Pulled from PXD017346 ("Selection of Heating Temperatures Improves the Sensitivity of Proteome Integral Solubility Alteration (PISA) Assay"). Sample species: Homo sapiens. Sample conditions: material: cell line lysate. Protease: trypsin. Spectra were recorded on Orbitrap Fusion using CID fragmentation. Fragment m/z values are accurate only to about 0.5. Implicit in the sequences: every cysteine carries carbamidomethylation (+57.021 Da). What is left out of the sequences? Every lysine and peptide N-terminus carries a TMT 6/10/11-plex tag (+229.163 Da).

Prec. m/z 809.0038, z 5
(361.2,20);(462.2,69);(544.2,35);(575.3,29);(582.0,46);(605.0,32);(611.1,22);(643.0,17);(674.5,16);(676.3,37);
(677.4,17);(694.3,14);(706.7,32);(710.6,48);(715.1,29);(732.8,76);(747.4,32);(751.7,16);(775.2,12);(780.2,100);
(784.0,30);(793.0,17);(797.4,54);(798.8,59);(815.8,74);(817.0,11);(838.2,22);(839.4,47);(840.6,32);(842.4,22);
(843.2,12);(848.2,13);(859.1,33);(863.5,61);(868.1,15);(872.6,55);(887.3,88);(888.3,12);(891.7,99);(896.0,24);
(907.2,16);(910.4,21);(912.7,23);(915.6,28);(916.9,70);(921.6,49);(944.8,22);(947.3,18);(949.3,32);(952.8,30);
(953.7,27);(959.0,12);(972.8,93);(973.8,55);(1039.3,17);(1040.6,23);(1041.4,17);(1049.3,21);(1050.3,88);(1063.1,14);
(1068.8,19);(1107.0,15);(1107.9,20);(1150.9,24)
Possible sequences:
1. AMASINERPVIFALSNPTAQAECTAEEAYTLTEGR, good, 90%
Modified residues: only the fixed ones; Molecular formula: C170[13C]4H279N46[15N]O59S2; Precursor mass error: +0.1 ppm; Share of listed intensity explained: 24%; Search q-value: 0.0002; From protein: NAD-dependent malic enzyme, mitochondrial (ME2, P23368); Organism: Homo sapiens; Observed mass: 4039.983 Da
Assigned peaks: {"361.2": "y3", "462.2": "y4", "575.3": "y5", "676.3": "y6", "677.4": "y6 isotope", "706.7": "b11++", "780.2": "b12++", "839.4": "y7", "840.6": "y7 isotope", "910.4": "y8", "972.8": "b16++", "1039.3": "y9", "1049.3": "y19++"}